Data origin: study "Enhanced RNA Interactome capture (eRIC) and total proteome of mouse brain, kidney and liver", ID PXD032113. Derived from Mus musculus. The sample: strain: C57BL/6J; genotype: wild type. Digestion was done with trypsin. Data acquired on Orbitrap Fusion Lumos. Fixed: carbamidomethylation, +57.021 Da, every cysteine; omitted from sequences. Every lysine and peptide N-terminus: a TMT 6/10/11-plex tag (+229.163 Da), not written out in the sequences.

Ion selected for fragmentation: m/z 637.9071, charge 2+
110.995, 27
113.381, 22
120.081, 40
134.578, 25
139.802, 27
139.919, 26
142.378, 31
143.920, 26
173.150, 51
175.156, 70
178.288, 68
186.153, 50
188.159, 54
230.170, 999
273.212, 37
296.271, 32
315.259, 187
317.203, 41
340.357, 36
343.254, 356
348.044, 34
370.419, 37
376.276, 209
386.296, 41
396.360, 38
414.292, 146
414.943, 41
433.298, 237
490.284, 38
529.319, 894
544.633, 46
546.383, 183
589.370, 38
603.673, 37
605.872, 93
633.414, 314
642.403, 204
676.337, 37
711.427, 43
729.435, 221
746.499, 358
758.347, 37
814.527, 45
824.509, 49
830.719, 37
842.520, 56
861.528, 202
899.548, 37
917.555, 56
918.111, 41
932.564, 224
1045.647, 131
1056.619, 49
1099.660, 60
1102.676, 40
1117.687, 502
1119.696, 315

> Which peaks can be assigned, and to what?
intact tag 230.170 | a1 315.259 | b1 343.254 | y1 376.276 | a2 386.296 | b2 414.292 | y2 433.298 | b3 529.319 | y3 546.383 | y4 633.414 | b4 642.403 | b5-18 711.427 | b5 729.435 | y5 746.499 | a6 814.527 | b6-18 824.509 | b6 842.520 | y6 861.528 | b7 899.548 | y7 932.564

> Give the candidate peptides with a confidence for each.
LADISLGK
Assignment confidence: 99%
Lower-ranked matches: nothing close

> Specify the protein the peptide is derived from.
Desmoglein-1-alpha (Dsg1a, Q61495), residues 776 to 783; it is shared, with other genes numbering 4.